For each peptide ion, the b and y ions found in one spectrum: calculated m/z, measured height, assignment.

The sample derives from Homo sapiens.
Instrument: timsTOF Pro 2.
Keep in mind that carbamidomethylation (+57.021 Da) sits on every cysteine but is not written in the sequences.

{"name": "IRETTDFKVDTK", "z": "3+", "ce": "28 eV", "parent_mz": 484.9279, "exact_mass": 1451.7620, "peak_list": [[369.213, 100, "y6^2+"], [716.357, 99, "b6"], [603.312, 81, "b10^2+"], [863.426, 77, "b7"], [653.836, 73, "b11^2+"], [545.798, 67, "b9^2+"], [590.351, 65, "y5"], [737.419, 62, "y6"], [248.160, 60, "y2"], [462.256, 50, "y4"], [500.283, 48, "b4"], [363.187, 40, "y3"], [852.446, 24, "y7"], [991.521, 19, "b8"]]}

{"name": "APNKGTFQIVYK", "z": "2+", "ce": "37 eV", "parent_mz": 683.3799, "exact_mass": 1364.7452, "peak_list": [[411.235, 100, "b4"], [797.456, 93, "y6"], [283.140, 84, "b3"], [844.431, 81, "b8"], [310.176, 73, "y2"], [955.525, 67, "y8"], [569.304, 63, "b6"], [1197.663, 63, "y10"], [957.515, 62, "b9"], [650.387, 59, "y5"], [468.257, 55, "b5"], [1056.584, 50, "b10"], [1219.647, 47, "b11"], [409.245, 44, "y3"], [1083.620, 37, "y9"], [898.503, 34, "y7"]]}

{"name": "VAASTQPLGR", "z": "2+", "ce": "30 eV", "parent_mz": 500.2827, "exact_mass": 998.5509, "peak_list": [[758.416, 100, "y7"], [829.453, 68, "y8"], [570.336, 63, "y5"], [329.182, 62, "b4"], [671.383, 62, "y6"], [900.490, 47, "y9"], [442.277, 8, "y4"]]}

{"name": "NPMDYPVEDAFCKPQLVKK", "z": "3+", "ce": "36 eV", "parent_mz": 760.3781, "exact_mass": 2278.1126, "peak_list": [[487.360, 100, "y4"], [829.950, 96, "y14^2+"], [946.398, 90, "b8"], [609.855, 85, "y10^2+"], [574.336, 83, "y9^2+"], [911.482, 80, "y15^2+"], [968.995, 67, "y16^2+"], [1034.516, 65, "y17^2+"], [1061.424, 58, "b9"], [458.170, 47, "b4"], [1218.703, 47, "y10"], [817.355, 42, "b7"], [1132.462, 41, "b10"], [621.234, 33, "b5"], [712.472, 21, "y6"]]}

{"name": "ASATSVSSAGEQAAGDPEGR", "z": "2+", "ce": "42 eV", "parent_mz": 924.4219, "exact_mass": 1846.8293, "peak_list": [[1086.481, 100, "y11"], [1430.651, 95, "y15"], [458.236, 84, "y4"], [691.326, 82, "b8"], [1244.550, 79, "y13"], [630.284, 78, "y6"], [762.363, 58, "b9"], [900.417, 57, "y9"], [1218.560, 56, "b14"], [1331.582, 40, "y14"], [517.262, 32, "b6"], [1157.518, 30, "y12"]]}

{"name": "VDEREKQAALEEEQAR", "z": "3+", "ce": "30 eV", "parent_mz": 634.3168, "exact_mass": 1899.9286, "peak_list": [[514.262, 100, "b9^2+"], [635.325, 78, "b11^2+"], [570.804, 77, "b10^2+"], [500.246, 68, "b4"], [901.437, 65, "y15^2+"], [761.342, 59, "y6"], [874.427, 53, "y7"], [478.743, 49, "b8^2+"], [699.847, 46, "b12^2+"], [1144.559, 42, "y10"], [629.289, 41, "b5"], [757.384, 40, "b6"], [632.300, 39, "y5"], [945.464, 39, "y8"], [246.156, 38, "y2"], [636.831, 35, "y11^2+"], [1016.501, 33, "y9"], [843.924, 32, "y14^2+"], [885.442, 31, "b7"], [572.783, 15, "y10^2+"]]}

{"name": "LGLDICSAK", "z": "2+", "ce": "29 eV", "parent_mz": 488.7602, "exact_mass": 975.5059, "peak_list": [[693.324, 100, "y6"], [863.429, 99, "y8"], [218.150, 60, "y2"], [806.408, 55, "y7"], [305.182, 55, "y3"], [512.308, 49, "b5"], [465.213, 48, "y4"], [578.297, 7, "y5"]]}

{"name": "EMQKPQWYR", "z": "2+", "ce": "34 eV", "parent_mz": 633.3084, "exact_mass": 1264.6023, "peak_list": [[749.373, 100, "y5"], [338.182, 69, "y2"], [742.355, 60, "b6"], [261.090, 59, "b2"], [389.149, 51, "b3"], [877.468, 38, "y6"], [928.435, 34, "b7"], [1005.526, 30, "y7"], [524.262, 29, "y3"], [1091.498, 28, "b8"]]}

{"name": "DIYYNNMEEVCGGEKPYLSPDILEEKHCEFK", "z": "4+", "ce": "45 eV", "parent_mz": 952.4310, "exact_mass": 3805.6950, "peak_list": [[772.874, 100, "y12^2+"], [816.390, 88, "y13^2+"], [1067.038, 86, "y17^2+"], [1268.596, 80, "y21^2+"], [1043.414, 75, "b8"], [1188.581, 75, "y20^2+"], [1002.990, 74, "y16^2+"], [669.288, 72, "b5"], [1431.556, 65, "b11"], [392.182, 64, "b3"], [872.932, 64, "y14^2+"], [555.245, 54, "b4"], [783.331, 52, "b6"], [666.834, 50, "y10^2+"], [1544.741, 49, "y12"], [1332.662, 47, "y10"], [977.451, 42, "y7"], [914.371, 40, "b7"], [1106.494, 37, "y8"], [720.313, 9, "y5"]]}